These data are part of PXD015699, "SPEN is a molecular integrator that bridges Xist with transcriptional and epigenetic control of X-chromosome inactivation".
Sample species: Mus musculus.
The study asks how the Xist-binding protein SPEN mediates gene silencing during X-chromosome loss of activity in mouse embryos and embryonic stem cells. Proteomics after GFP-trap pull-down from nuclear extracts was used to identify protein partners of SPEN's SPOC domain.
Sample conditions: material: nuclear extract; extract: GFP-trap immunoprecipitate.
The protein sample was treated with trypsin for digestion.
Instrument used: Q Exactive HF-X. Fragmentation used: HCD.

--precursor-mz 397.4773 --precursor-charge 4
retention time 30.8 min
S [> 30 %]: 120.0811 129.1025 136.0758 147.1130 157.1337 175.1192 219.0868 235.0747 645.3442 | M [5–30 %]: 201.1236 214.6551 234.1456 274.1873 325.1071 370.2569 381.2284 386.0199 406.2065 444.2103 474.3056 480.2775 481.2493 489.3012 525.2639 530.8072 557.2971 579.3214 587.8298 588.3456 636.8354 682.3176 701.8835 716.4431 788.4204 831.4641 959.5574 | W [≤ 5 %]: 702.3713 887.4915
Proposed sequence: ALLDNTKDKNTVVR, 99%
Modified residues: none
Bond coverage: 11 of 13
Protein's organism: Mus musculus
Peaks accounted for:
157.1337	a(2)
175.1192	y(1)
645.3442	y(11)++
588.3456	y(5)
587.8298	y(10)++
474.3056	y(4)
274.1873	y(2)
831.4641	y(7)
636.8354	y(11)-NH3++
579.3214	y(10)-NH3++
716.4431	y(6)
557.2971	b(10)++
530.8072	y(9)++
480.2775	y(8)++
701.8835	y(12)++
444.2103	internal LDNT
959.5574	y(8)